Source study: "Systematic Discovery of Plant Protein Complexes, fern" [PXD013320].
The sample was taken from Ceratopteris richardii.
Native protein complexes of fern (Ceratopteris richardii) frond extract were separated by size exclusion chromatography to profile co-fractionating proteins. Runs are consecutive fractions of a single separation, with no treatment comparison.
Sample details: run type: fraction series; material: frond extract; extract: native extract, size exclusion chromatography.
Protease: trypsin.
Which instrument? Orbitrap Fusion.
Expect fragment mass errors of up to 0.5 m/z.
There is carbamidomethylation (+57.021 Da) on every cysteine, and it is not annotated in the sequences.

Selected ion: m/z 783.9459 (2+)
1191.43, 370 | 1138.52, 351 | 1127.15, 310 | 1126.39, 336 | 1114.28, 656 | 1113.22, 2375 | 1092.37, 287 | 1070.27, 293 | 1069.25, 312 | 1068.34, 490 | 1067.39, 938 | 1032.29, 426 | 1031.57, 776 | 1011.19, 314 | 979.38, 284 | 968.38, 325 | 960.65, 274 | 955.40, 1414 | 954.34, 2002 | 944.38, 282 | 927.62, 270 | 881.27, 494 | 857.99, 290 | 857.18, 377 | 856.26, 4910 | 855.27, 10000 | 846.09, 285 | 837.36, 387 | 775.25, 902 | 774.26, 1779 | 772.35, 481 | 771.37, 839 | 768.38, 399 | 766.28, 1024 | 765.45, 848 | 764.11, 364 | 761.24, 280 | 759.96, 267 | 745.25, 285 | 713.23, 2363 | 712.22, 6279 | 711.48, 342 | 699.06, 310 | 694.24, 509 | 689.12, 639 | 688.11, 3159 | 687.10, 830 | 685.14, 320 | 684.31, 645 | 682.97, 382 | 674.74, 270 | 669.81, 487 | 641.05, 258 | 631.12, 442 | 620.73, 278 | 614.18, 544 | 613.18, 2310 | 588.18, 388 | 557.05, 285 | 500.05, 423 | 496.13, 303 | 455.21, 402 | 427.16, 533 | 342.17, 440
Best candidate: AVEEALVPAVIVGSGR
Est. probability: 99%
Elemental formula: C69H119N19O22
Calculated monoisotopic mass: 1565.8777 Da
Precursor error: -0.3 ppm
Backbone bonds with an ion: 8 of 15
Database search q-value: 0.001
Organism: Ceratopteris richardii
Observed mass: 1565.877 Da
Specificity: one end was not made by the enzyme
Stretches of unproven order: A1-E4, P8-A9, G13-R16
Ion assignments: b5 (500.05), y6 (588.18), b6 (613.18), b6 M+1 (614.18), y7 (687.10), b7-H2O (694.24), b7 (712.22), b7 M+1 (713.23), y9-H2O (837.36), y9 (855.27), y9 M+1 (856.26), y10 (954.34), y10 M+1 (955.40), b10 (979.38), y11 (1067.39), y11 M+1 (1068.34), b11 (1092.37), y12 (1138.52), b12 (1191.43)